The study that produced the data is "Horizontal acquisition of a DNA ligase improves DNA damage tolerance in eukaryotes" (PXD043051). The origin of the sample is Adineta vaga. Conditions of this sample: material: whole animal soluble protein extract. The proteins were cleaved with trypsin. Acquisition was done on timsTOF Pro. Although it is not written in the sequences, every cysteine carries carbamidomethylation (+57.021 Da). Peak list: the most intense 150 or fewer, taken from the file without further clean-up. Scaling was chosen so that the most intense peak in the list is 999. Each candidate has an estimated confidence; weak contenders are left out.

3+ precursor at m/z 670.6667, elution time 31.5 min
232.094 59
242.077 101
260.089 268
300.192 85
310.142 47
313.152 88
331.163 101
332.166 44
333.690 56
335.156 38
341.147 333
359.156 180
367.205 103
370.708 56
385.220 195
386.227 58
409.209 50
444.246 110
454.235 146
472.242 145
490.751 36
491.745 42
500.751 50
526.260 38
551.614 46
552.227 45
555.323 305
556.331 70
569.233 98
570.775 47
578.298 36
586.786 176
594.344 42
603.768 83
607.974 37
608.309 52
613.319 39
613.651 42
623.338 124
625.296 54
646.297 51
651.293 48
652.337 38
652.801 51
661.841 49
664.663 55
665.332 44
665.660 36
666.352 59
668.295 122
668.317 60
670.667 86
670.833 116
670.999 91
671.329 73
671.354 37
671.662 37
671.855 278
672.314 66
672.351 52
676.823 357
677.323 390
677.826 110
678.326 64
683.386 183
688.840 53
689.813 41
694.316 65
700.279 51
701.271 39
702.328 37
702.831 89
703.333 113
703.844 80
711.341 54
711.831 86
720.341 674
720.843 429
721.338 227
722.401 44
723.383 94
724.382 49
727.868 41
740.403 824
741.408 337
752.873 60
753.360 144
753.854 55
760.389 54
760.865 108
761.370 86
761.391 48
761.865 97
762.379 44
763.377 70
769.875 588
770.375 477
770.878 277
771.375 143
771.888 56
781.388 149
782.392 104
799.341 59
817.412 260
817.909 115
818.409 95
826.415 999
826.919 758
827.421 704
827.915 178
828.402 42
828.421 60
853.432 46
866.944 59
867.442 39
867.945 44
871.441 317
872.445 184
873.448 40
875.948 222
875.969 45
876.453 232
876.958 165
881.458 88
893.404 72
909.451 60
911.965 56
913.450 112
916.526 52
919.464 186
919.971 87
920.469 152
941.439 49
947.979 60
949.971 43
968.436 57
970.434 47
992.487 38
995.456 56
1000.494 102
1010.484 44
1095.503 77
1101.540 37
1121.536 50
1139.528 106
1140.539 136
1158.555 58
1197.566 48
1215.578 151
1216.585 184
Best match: DGSVLVSHGGTEMGQGLHTK, near certain
Modifications: none
Formula: C83H136N26O30S
Mass error: +7.3 ppm
Explained intensity: 75%
Bonds covered: 16 of 19
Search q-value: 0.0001
Precursor neutral mass: 2008.978 Da
Assigned peaks: 232.094 a3 | 242.077 b3-H2O | 260.089 b3 | 300.192 int(SVL) | 331.163 a4 | 332.166 a4 iso1 | 341.147 b4-H2O | 359.156 b4 | 367.205 y3-H2O | 370.708 y7++ | 385.220 y3 | 386.227 y3 iso1 | 444.246 a5 | 454.235 b5-H2O | 472.242 b5 | 491.745 y9-H2O++ | 500.751 y9++ | 555.323 y5 | 556.331 y5 iso1 | 570.775 y11-H2O++ | 664.663 precursor-H2O+++ | 666.352 y6-NH3 | 668.317 y13-NH3++ | 670.667 precursor+++ | 670.999 precursor+++ iso1 | 671.329 precursor+++ iso2 | 671.662 precursor+++ iso3 | 676.823 y13++ | 677.323 y13++ iso1 | 677.826 y13++ iso2 | 678.326 y13++ iso3 | 683.386 y6 | 711.341 y14-H2O++ | 711.831 y14-NH3++ | 720.341 y14++ | 720.843 y14++ iso1 | 721.338 y14++ iso2 | 722.401 y7-H2O | 723.383 y7-NH3 | 724.382 y7-NH3 iso1 | 740.403 y7 | 741.408 y7 iso1 | 760.865 y15-H2O++ | 761.370 y15-H2O++ iso1 | 769.875 y15++ | 770.375 y15++ iso1 | 770.878 y15++ iso2 | 771.375 y15++ iso3 | 817.412 y16-H2O++ | 817.909 y16-H2O++ iso1 | 818.409 y16-H2O++ iso2 | 826.415 y16++ | 826.919 y16++ iso1 | 827.421 y16++ iso2 | 853.432 y8-H2O | 866.944 y17-H2O++ | 867.442 y17-H2O++ iso1 | 867.945 y17-H2O++ iso2 | 871.441 y8 | 872.445 y8 iso1 | 873.448 y8 iso2 | 875.948 y17++ | 876.453 y17++ iso1 | 876.958 y17++ iso2 | 909.451 b10 | 919.464 y18++ | 919.971 y18++ iso1 | 920.469 y18++ iso2 | 947.979 y19++ | 992.487 b11-H2O | 1000.494 y9 | 1010.484 b11 | 1101.540 y10 | 1121.536 b12-H2O | 1139.528 b12 | 1140.539 y11-H2O | 1158.555 y11 | 1197.566 y12-H2O | 1215.578 y12 | 1216.585 y12 iso1